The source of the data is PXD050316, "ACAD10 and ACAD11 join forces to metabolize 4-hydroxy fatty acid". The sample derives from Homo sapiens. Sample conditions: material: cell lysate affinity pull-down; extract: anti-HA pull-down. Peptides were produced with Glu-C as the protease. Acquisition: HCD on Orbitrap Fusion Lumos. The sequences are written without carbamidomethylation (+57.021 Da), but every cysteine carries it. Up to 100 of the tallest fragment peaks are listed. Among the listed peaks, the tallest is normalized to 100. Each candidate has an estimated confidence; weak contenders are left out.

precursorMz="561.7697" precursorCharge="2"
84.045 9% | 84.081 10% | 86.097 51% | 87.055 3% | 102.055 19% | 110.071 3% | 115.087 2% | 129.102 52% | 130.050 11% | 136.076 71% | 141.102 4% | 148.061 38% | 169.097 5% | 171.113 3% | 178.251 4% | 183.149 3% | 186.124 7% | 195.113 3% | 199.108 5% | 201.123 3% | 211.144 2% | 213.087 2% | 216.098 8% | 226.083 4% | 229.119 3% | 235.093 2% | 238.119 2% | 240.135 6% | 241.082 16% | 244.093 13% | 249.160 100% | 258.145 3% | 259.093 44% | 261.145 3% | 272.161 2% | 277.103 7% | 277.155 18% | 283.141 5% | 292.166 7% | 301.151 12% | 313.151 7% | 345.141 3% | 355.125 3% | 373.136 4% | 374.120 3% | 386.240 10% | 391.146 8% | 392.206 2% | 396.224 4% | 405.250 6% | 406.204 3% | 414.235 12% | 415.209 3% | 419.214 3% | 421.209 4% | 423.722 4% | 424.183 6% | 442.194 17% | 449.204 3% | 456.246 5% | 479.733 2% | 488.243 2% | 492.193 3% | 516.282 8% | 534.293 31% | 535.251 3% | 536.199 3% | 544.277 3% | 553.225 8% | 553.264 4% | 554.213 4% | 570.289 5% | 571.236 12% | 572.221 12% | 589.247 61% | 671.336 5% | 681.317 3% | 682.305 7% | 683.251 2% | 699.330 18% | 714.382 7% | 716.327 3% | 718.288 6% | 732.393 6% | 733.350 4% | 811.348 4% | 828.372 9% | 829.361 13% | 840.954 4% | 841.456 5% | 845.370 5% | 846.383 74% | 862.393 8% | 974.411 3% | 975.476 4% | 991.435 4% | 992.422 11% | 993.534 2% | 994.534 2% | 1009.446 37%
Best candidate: LYKEPTNEE (99%)
Mods: none; Chemical formula: C49H75N11O19; Backbone bonds with an ion: 8 of 8; Stretches of unproven order: none
Peak identities: {"immonium E-H2O": 84.045, "immonium K-NH3": 84.081, "immonium L/I": 86.097, "immonium N": 87.055, "immonium E": 102.055, "y1-H2O": 130.050, "immonium Y": 136.076, "y1": 148.061, "PT-CO internal": 171.113, "PT internal": 199.108, "TN internal": 216.098, "NE-H2O internal": 226.083, "KE-H2O internal": 240.135, "NE internal": 244.093, "a2": 249.160, "KE internal": 258.145, "y2-H2O": 259.093, "y2": 277.103, "b2": 277.155, "YK internal": 292.166, "PTN internal": 313.151, "TNE internal": 345.141, "y3-H2O": 373.136, "y3-NH3": 374.120, "y3": 391.146, "b3": 405.250, "b7-NH3(2+)": 415.209, "YKE internal": 421.209, "b7(2+)": 423.722, "EPTN internal": 442.194, "KEPT internal": 456.246, "b8-NH3(2+)": 479.733, "b8(2+)": 488.243, "y4": 492.193, "b4-H2O": 516.282, "b4": 534.293, "y5-H2O": 571.236, "y5-NH3": 572.221, "y5": 589.247, "b6-H2O": 714.382, "y6": 718.288, "b6": 732.393, "y7-H2O": 828.372, "y7-NH3": 829.361, "y7": 846.383, "b8": 975.476, "y8-H2O": 991.435, "y8-NH3": 992.422, "y8": 1009.446}